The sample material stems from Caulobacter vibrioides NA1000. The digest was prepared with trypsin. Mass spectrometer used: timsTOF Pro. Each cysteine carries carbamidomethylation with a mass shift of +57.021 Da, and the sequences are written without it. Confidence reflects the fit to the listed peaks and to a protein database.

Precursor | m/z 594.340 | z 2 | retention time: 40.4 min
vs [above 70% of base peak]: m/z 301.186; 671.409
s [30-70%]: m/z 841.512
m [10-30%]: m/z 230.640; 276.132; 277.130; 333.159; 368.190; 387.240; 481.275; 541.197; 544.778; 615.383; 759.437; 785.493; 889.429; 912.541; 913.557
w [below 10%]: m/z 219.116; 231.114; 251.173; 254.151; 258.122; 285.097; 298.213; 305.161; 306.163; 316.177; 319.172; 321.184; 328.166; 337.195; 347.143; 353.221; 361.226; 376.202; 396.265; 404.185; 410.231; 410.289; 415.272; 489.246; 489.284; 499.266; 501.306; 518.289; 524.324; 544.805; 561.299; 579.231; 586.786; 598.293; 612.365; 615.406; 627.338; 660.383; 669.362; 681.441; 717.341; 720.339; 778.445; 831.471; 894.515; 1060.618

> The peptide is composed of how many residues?
13 amino acid residues.

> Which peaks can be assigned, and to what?
- 301.186: y(3)
- 501.306: y(5)
- 671.409: y(7)
- 841.512: y(9)
- 912.541: y(10)
- 276.132: b(3)
- 404.185: b(5)
- 258.122: b(3)-H2O
- 499.266: b(6)-H2O
- 669.362: b(8)-H2O

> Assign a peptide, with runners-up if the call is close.
GAFAGLGLSLPGK (confident)